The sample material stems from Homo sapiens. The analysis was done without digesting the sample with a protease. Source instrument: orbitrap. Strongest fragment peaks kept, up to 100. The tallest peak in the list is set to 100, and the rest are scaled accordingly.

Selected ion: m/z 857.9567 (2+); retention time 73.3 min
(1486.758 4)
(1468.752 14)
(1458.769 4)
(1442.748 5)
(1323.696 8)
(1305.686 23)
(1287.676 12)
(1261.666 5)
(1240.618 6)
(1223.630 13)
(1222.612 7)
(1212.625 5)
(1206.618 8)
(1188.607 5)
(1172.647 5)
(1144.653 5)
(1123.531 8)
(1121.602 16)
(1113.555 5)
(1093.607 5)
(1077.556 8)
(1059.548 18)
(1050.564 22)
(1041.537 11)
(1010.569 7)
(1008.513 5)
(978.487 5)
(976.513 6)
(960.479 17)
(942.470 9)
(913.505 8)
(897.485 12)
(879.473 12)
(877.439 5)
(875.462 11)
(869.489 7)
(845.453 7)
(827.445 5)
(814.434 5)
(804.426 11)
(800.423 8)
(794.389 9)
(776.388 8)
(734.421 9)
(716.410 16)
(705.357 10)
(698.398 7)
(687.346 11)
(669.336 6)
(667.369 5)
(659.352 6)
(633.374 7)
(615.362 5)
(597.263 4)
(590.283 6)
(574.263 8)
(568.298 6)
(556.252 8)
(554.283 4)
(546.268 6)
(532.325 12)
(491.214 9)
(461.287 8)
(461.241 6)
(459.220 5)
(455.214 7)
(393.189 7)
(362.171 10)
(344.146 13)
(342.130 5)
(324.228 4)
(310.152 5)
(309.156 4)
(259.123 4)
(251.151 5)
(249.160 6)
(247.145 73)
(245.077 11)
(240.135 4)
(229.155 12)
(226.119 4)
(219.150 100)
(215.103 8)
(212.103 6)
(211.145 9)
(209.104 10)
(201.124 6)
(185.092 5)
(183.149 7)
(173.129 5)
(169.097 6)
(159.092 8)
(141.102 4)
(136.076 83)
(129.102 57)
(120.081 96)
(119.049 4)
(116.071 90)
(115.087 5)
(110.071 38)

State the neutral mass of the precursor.
The m/z less the proton mass (1.00728), all multiplied by 2, is 1713.899 Da.

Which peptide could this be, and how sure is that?
VFVDEPLIHATTYIP
Confidence: very high, 99%

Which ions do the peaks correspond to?
y1 at 116.07; y2 at 229.16; b2 at 247.15; b4 at 461.24; b5 at 590.28; b7 at 800.42; b8 at 913.51; b9 at 1050.56; b10 at 1121.60; b12 at 1323.70; b13 at 1486.76; y2-H2O at 211.15; y8-H2O at 897.49; y9-H2O at 1010.57; b12-H2O at 1305.69; a2 at 219.15; a10 at 1093.61; a13 at 1458.77; int. HA at 209.10; int. VD at 215.10; int. DE at 245.08; int. IH at 251.15; int. HAT at 310.15; int. PLI at 324.23; int. DEP at 342.13; int. VDE at 344.15; int. FVD at 362.17; int. DEPL at 455.21; int. PLIH at 461.29; int. FVDE at 491.21; int. PLIHA at 532.33; int. PLIHAT at 633.37; immonium H at 110.07; immonium F at 120.08; immonium Y at 136.08

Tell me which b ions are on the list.
b2, b4, b5, b7, b8, b9, b10, b12 and b13.

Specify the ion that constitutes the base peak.
m/z 219.150 represents a2, namely the first 2 residues (VF), charge 1+, minus CO.

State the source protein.
Kinectin (KTN1, Q86UP2), residues 221 to 235.

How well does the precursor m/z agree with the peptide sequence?
Using the theoretical m/z of 857.9562, one obtains an error of +0.6 ppm.